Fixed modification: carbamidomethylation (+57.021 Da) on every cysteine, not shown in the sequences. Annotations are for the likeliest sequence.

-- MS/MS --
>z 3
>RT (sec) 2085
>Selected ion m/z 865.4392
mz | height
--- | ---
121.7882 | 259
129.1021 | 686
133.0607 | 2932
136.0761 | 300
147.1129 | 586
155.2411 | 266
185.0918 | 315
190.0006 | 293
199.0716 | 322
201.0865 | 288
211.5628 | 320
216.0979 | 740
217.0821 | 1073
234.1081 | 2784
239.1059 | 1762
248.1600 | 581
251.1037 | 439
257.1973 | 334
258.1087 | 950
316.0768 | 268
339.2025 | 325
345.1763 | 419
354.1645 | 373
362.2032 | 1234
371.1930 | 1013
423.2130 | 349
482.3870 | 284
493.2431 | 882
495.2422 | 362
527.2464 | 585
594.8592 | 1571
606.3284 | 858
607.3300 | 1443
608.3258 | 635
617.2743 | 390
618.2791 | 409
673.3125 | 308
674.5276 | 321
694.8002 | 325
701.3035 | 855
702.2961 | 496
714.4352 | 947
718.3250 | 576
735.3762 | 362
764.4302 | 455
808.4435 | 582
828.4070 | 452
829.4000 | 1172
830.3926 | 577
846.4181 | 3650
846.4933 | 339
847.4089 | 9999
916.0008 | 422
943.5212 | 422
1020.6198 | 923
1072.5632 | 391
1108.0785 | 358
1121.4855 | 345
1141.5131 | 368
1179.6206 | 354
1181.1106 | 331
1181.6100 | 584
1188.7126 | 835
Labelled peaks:
ion	m/z
y1	133.0607
y2	234.1081
b2	257.1973
b2^2	129.1021
b9	1020.6198
b11	1188.7126
b11^2	594.8592
b16^2	808.4435
b24^2	1181.1106
y2-18	216.0979
y2-17	217.0821
b23-17^2	1108.0785
PIQ internal	339.2025
PDGSAV internal	527.2464
b24^2 iso1	1181.6100
Peptide matches: {"KKPTPIQLNPAPDGSAVNGTSSAETN": "probable, 90%"}
Mods: none
Error: -1.0 ppm
Intensity explained: 27%
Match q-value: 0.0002
Protein's organism: Homo sapiens
Peptide ends: one end was not made by the enzyme

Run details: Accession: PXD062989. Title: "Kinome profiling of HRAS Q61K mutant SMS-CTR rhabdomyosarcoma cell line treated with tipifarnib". The sample was obtained from Homo sapiens. The protease used was trypsin. Instrument: Q Exactive HF; fragmentation: HCD.